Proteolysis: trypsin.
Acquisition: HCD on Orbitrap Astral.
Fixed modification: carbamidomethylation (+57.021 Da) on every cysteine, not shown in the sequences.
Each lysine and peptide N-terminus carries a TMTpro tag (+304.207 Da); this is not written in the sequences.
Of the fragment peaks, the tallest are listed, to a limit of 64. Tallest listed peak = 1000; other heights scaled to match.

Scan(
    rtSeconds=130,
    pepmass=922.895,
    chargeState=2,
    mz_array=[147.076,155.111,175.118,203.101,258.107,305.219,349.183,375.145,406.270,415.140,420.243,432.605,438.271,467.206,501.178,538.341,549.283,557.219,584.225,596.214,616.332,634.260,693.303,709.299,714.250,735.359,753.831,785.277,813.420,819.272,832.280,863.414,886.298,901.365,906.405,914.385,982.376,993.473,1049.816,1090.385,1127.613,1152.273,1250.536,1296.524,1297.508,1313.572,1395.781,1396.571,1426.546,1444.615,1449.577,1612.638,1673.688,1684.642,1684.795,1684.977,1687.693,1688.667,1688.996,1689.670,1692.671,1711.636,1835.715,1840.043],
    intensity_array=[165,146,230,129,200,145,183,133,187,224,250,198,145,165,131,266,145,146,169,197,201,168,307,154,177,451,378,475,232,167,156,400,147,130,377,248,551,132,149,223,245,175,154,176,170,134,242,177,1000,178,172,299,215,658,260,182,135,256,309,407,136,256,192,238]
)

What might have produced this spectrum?
DEWQECPCSSSR
P(correct): 99%
Other candidates: none found

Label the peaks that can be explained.
982.376 = y8, 735.359 = b3, 863.414 = b4, 693.303 = y6, 420.243 = b1, 914.385 = precursor-NH3++, 175.118 = y1, 349.183 = y3, 1296.524 = y10, 549.283 = b2

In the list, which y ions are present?
y1, y3, y6, y8 and y10.

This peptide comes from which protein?
Kelch repeat and BTB domain-containing protein 11 (KBTBD11, O94819), residues 478 to 489.

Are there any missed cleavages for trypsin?
No.